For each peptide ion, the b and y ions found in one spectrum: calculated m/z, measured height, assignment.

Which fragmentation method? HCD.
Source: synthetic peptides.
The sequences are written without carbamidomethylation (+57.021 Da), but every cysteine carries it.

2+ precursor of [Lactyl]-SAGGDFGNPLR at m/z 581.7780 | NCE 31
[175.119,1.00] "y1"
[288.119,0.21] "b3"
[288.203,0.05] "y2"
[345.140,0.07] "b4"
[352.198,0.11] "y6^2"
[385.256,0.84] "y3"
[460.167,0.10] "b5"
[466.733,0.02] "y9^2"
[499.299,0.27] "y4"
[556.320,0.89] "y5"
[607.236,0.03] "b6"
[664.257,0.02] "b7"
[703.389,0.97] "y6"
[818.416,0.42] "y7"
[875.353,0.03] "b9"
[875.437,0.53] "y8"
[932.458,0.61] "y9"

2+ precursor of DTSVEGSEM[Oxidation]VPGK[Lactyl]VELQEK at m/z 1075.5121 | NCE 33
[147.113,0.08] "y1"
[217.082,0.06] "b2"
[276.155,0.08] "y2"
[304.114,0.06] "b3"
[404.214,0.05] "y3"
[517.298,0.10] "y4"
[550.303,0.04] "y9^2"
[646.341,0.17] "y5"
[745.409,0.07] "y6"
[1002.547,0.08] "y8"
[1099.599,1.00] "y9"
[1198.668,0.06] "y10"
[1345.703,0.04] "y11"
[1618.799,0.03] "y14"

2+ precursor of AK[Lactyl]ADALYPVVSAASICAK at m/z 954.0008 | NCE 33
[147.113,0.28] "y1"
[218.150,0.24] "y2"
[272.160,1.00] "b2"
[343.198,0.48] "b3"
[458.225,0.30] "b4"
[529.262,0.15] "b5"
[594.319,0.27] "b11^2"
[642.346,0.24] "b6"

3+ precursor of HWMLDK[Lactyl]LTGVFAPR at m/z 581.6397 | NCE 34
[175.119,0.16] "y1"
[245.642,0.02] "y4^2"
[272.172,0.20] "y2"
[324.146,0.44] "b2"
[343.209,0.25] "y3"
[374.211,0.03] "y7^2"
[442.210,0.05] "b6^2"
[455.186,0.15] "b3"
[490.277,0.98] "y4"
[549.276,0.07] "b8^2"
[568.270,0.16] "b4"
[577.787,0.02] "b9^2"
[589.346,0.26] "y5"
[646.367,0.89] "y6"
[683.297,0.28] "b5"
[747.415,1.00] "y7"
[860.499,0.14] "y8"
[883.413,0.54] "b6"
[996.497,0.09] "b7"
[1097.545,0.02] "b8"
[1154.566,0.06] "b9"

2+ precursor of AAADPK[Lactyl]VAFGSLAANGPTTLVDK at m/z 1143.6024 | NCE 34
[143.081,0.47] "b2"
[147.113,0.21] "y1"
[214.119,0.25] "b3"
[262.140,0.44] "y2"
[329.146,0.35] "b4"
[361.208,0.31] "y3"
[426.198,0.14] "b5"
[474.292,0.36] "y4"
[575.340,0.27] "y5"
[626.314,0.55] "b6"
[725.383,0.44] "b7"
[773.440,0.48] "y7"
[796.420,0.31] "b8"
[830.462,1.00] "y8"
[944.505,0.70] "y9"
[1015.542,0.57] "y10"
[1086.579,0.50] "y11"
[1199.663,0.26] "y12"
[1286.695,0.17] "y13"
[1343.717,0.48] "y14"
[1490.785,0.30] "y15"
[1561.822,0.64] "y16"
[1660.891,0.14] "y17"

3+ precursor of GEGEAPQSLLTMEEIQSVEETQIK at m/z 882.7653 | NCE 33
[147.113,0.45] "y1"
[187.071,0.34] "b2"
[244.093,0.19] "b3"
[260.197,0.16] "y2"
[373.135,0.13] "b4"
[388.255,0.17] "y3"
[444.173,0.20] "b5"
[489.303,0.53] "y4"
[618.346,0.35] "y5"
[669.284,0.06] "b7"
[747.388,0.90] "y6"
[756.316,0.06] "b8"
[846.457,0.54] "y7"
[869.400,0.25] "b9"
[933.489,1.00] "y8"
[982.484,0.29] "b10"
[1061.547,0.67] "y9"
[1083.532,0.20] "b11"
[1174.631,0.21] "y10"
[1214.572,0.07] "b12"
[1303.674,0.11] "y11"
[1343.615,0.12] "b13"
[1432.717,0.12] "y12"
[1472.657,0.24] "b14"
[1563.757,0.07] "y13"

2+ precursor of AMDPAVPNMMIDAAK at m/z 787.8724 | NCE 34
[147.113,0.04] "y1"
[203.085,0.08] "b2"
[218.150,0.02] "y2"
[289.187,0.04] "y3"
[318.112,0.11] "b3"
[404.214,0.10] "y4"
[415.165,0.05] "b4"
[486.202,0.11] "b5"
[495.741,0.05] "y9^2"
[517.298,0.07] "y5"
[545.275,0.01] "y10^2"
[585.270,0.11] "b6"
[648.339,0.05] "y6"
[779.379,0.06] "y7"
[796.366,0.01] "b8"
[893.422,0.05] "y8"
[990.475,1.00] "y9"
[1089.543,0.08] "y10"
[1160.580,0.05] "y11"
[1257.633,0.07] "y12"
[1372.660,0.01] "y13"

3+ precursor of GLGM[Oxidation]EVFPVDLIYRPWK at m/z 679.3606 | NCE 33
[147.113,0.25] "y1"
[171.113,0.29] "b2"
[228.134,0.46] "b3"
[333.192,0.05] "y2"
[375.170,0.05] "b4"
[430.245,0.22] "y3"
[431.750,0.10] "y6^2"
[488.292,0.10] "y7^2"
[545.806,0.11] "y8^2"
[586.346,0.17] "y4"
[595.340,0.04] "y9^2"
[643.866,0.98] "y10^2"
[717.401,0.70] "y11^2"
[749.409,0.86] "y5"
[750.349,0.08] "b7"
[766.935,0.12] "y12^2"
[831.456,0.16] "y13^2"
[862.493,0.61] "y6"
[904.974,0.06] "y14^2"
[933.485,0.08] "y15^2"
[975.577,0.36] "y7"
[1090.604,0.81] "y8"
[1189.673,0.28] "y9"
[1286.726,1.00] "y10"
[1433.794,0.20] "y11"

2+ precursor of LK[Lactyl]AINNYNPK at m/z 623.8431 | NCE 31
[147.113,0.27] "y1"
[244.166,0.51] "y2"
[314.207,0.59] "b2"
[358.208,0.10] "y3"
[385.245,0.43] "b3"
[498.329,0.05] "b4"
[521.272,0.09] "y4"
[567.301,0.10] "y9^2"
[612.372,0.01] "b5"
[635.315,0.10] "y5"
[726.414,0.01] "b6"
[749.358,0.43] "y6"
[862.442,0.41] "y7"
[889.478,0.01] "b7"
[933.479,1.00] "y8"
[1133.595,0.08] "y9"

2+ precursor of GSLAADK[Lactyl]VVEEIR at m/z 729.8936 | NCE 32
[145.061,0.08] "b2"
[175.119,1.00] "y1"
[258.145,0.62] "b3"
[288.203,0.56] "y2"
[329.182,0.47] "b4"
[400.219,0.10] "b5"
[417.246,0.24] "y3"
[472.774,0.03] "y7^2"
[515.246,0.07] "b6"
[530.288,0.01] "y8^2"
[546.288,0.45] "y4"
[565.806,0.02] "y9^2"
[601.325,0.03] "y10^2"
[645.357,0.43] "y5"
[657.867,0.06] "y11^2"
[715.362,0.10] "b7"
[744.425,0.43] "y6"
[944.541,0.57] "y7"
[1042.542,0.04] "b10"
[1059.568,0.79] "y8"
[1130.605,0.83] "y9"
[1201.642,0.51] "y10"
[1284.668,0.02] "b12"
[1314.726,0.02] "y11"

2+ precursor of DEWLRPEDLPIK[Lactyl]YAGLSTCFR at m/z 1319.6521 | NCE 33
[175.119,0.15] "y1"
[245.077,0.05] "b2"
[322.187,0.02] "y2"
[431.156,0.19] "b3"
[544.240,0.04] "b4"
[700.341,0.21] "b5"
[782.904,0.03] "b12^2"
[797.394,0.06] "b6"
[840.403,0.03] "y7"
[926.437,0.20] "b7"
[928.465,0.02] "b15^2"
[1028.523,0.02] "b17^2"
[1041.464,1.00] "b8"
[1154.548,0.12] "b9"
[1364.684,0.07] "b11"
[1564.801,0.06] "b12"
[1727.864,0.02] "b13"
[1798.901,0.03] "b14"
[1855.922,0.02] "b15"
[1969.007,0.03] "b16"